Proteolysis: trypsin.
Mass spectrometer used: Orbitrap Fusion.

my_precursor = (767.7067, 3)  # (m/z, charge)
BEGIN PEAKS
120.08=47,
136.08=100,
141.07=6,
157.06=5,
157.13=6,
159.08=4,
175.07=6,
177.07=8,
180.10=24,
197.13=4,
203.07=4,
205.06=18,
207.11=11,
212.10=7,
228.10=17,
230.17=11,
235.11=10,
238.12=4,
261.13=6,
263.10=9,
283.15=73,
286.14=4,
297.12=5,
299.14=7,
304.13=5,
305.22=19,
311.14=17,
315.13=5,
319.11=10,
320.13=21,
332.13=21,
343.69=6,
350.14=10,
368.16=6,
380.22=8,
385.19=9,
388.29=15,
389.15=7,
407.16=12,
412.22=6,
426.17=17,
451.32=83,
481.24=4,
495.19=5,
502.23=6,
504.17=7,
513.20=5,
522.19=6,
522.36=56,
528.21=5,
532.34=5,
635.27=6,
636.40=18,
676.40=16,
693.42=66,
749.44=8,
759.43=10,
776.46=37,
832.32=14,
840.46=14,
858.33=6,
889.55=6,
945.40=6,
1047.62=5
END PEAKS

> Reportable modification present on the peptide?
Yes, the peptide is modified: oxidation on M15 and a TMTpro tag on K19.

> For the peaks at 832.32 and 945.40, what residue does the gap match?
A gap of 113.08 fits leucine or isoleucine (L/I), residue mass 113.08.

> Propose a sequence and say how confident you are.
YFDSFGDLSSASAIM[Oxidation]GNAK[TMTpro] (prob. 99%)

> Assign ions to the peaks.
- imm. F, 120.08
- imm. Y, 136.08
- int(SA-H2O), 141.07
- int(SS-H2O), 157.06
- int(SA), 159.08
- int(SS), 175.07
- int(M[Oxidation]G-CO), 177.07
- int(DS), 203.07
- int(M[Oxidation]G), 205.06
- int(SF-CO), 207.11
- int(SF), 235.11
- int(IM[Oxidation]), 261.13
- int(FD), 263.10
- a2, 283.15
- int(GDL), 286.14
- tag ion, 305.22
- b2, 311.14
- int(M[Oxidation]GN), 319.11
- int(FGD), 320.13
- int(FDS-H2O), 332.13
- int(FDS), 350.14
- int(DSFG), 407.16
- y5-NH3++, 412.22
- b3, 426.17
- y1, 451.32
- b4-H2O, 495.19
- b4, 513.20
- y2, 522.36
- y3, 636.40
- y4-NH3, 676.40
- y4, 693.42
- y5-CH4SO, 776.46
- b7, 832.32
- y5, 840.46
- y6-CH4SO, 889.55
- b8, 945.40
- y8-CH4SO, 1047.62

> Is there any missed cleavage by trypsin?
No.

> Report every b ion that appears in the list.
b2, b3, b4, b7 and b8.

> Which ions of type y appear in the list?
y1, y2, y3, y4 and y5.

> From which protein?
Hemoglobin subunit beta-1 (Hbb-b1, P02088), residues 42 to 60; the same sequence is also encoded elsewhere (other genes: 3).